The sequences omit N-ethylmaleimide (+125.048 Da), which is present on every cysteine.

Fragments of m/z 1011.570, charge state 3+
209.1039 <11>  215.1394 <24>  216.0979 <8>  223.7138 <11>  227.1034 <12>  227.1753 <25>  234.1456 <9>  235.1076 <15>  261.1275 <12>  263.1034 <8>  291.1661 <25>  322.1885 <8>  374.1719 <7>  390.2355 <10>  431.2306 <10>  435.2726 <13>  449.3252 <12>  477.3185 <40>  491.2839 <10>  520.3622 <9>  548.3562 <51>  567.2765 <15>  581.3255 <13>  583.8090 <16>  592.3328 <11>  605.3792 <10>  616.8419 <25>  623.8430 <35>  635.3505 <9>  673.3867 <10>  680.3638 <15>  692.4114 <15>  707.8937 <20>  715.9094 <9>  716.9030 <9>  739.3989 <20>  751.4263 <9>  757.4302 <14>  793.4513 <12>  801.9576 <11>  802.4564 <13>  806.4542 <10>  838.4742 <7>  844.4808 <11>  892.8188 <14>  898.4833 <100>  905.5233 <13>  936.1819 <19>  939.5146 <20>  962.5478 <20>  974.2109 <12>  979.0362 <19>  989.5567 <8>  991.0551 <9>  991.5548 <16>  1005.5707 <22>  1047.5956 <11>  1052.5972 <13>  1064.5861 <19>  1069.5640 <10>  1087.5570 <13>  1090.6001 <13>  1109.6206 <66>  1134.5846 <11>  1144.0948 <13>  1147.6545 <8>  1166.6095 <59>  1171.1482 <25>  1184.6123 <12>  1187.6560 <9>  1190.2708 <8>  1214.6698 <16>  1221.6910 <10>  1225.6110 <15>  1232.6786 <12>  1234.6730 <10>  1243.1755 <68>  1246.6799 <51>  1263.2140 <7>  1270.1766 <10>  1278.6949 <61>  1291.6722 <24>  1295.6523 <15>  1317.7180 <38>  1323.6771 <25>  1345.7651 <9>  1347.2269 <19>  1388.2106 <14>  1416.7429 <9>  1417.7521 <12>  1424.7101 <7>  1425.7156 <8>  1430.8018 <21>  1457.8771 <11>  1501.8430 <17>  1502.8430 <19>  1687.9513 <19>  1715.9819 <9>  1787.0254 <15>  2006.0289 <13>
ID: ILIHAGSGGVGQAAISVALAHGLTVFTTVGSK
Confidence: 99%
Modified residues: none; Molecular formula: C136H226N38O40; Calculated mass: 3031.6819 Da
Matched peaks:
209.1039,internal-HA
215.1394,internal-LT
216.0979,internal-AGS
227.1753,b2
234.1456,y2
291.1661,y3
322.1885,internal-IHA
390.2355,y4
435.2726,internal-LIHA
449.3252,a4
477.3185,b4
491.2839,y5
520.3622,a5
548.3562,b5
581.3255,b13²⁺
592.3328,y6
605.3792,b6
616.8419,b14²⁺
623.8430,y12²⁺
673.3867,b15²⁺
692.4114,b7
707.8937,b16-H2O²⁺
715.9094,y14²⁺
716.9030,b16²⁺
739.3989,y7
751.4263,y15²⁺
757.4302,b17-H2O²⁺
793.4513,b18-NH3²⁺
801.9576,b18²⁺
802.4564,b18²⁺ 13C
806.4542,b9
838.4742,y8
844.4808,y17²⁺
898.4833,y29³⁺
905.5233,b10
936.1819,y30³⁺
939.5146,y9
962.5478,b11
991.0551,b22²⁺
991.5548,b22²⁺ 13C
1005.5707,precursor-H2O³⁺
1047.5956,b23²⁺
1052.5972,y10
1064.5861,y22²⁺
1090.6001,b12
1109.6206,y11
1147.6545,b25²⁺
1171.1482,y25²⁺
1214.6698,y26²⁺
1232.6786,b14
1234.6730,y27-NH3²⁺
1243.1755,y27²⁺
1246.6799,y12
1263.2140,b27-NH3²⁺
1270.1766,y28-NH3²⁺
1278.6949,y28²⁺
1317.7180,y13
1345.7651,b15
1347.2269,y29²⁺
1430.8018,y14
1501.8430,y15
1502.8430,y15 13C
1687.9513,y17
1715.9819,b19
1787.0254,b20

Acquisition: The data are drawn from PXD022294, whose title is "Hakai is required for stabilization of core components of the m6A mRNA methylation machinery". The material is from Drosophila melanogaster. Sample conditions: strain: S2R+; material: cells; genotype: control knockdown (lacZ dsRNA). Digestion: trypsin. Acquisition details: instrument Q Exactive Plus, fragmentation HCD.